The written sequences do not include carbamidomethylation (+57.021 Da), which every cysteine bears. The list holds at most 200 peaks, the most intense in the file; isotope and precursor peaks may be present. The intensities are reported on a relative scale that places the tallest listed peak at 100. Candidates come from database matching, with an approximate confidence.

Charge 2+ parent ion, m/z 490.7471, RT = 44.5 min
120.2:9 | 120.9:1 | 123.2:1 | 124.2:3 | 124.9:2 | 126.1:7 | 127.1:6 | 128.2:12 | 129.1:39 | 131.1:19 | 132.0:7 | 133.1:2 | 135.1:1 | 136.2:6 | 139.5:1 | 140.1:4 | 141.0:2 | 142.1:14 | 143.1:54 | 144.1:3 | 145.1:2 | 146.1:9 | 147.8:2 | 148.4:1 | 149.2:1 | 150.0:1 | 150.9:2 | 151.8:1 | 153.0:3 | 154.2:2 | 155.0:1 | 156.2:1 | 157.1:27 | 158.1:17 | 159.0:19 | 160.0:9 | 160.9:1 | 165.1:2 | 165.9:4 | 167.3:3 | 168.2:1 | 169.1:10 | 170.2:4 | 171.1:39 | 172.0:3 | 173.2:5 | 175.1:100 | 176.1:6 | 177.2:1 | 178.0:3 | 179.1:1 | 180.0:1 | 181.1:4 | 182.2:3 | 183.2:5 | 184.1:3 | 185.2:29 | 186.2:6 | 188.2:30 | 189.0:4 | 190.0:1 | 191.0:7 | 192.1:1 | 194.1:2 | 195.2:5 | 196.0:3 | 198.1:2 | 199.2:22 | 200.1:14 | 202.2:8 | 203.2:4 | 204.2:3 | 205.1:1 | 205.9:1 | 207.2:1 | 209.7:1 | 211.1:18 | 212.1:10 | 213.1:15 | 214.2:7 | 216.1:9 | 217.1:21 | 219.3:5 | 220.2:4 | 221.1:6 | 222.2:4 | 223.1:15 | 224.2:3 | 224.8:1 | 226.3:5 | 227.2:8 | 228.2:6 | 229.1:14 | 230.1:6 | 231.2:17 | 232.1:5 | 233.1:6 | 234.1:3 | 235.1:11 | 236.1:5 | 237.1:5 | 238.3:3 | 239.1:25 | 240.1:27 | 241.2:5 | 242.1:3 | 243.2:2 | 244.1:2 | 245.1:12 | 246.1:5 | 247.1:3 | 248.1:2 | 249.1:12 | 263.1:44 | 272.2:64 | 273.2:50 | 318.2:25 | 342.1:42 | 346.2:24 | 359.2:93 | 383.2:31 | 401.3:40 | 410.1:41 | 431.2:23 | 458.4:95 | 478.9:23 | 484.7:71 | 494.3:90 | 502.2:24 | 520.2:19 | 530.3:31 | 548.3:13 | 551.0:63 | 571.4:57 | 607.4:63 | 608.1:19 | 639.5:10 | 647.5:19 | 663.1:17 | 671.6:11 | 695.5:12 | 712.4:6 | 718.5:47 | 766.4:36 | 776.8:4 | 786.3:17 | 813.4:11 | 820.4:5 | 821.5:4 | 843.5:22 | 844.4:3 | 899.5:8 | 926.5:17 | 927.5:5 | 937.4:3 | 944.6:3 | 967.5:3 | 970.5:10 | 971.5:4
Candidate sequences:
1) M(+15.99)DFIVPSR [very strong]
PTMs: oxidation on M1 | Chemical formula: C43H69N11O13S | Monoisotopic mass: 979.4797 Da | Share of listed intensity explained: 23% | Source protein: Large ribosomal subunit assembly factor BipA (typA, I7G6X1) | Residues: 465-472 | Protein's organism: Mycolicibacterium smegmatis | Observed mass: 979.480 Da | Residues the ladder does not order: M1-D2, P6-S7
Ion assignments:
  157.1 y1-H2O
  175.1 y1
  235.1 a2
  244.1 y2-H2O
  245.1 b2-H2O
  263.1 b2
  359.2 y3
  410.1 b3
  458.4 y4
  571.4 y5
  718.5 y6

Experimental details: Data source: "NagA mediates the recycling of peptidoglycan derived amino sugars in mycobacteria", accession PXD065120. The sample is from Mycolicibacterium smegmatis. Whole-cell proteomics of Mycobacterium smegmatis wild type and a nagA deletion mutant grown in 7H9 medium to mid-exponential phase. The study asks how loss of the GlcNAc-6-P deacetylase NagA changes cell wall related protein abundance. Experimental condition: material: whole cells; medium: Middlebrook 7H9; time: mid-exponential phase (OD600 0.8); genotype: nagA deletion mutant. Enzymatic digestion was performed using trypsin. Acquisition instrument: Orbitrap Fusion. Fragment masses are of low resolution, good to about 0.5 m/z.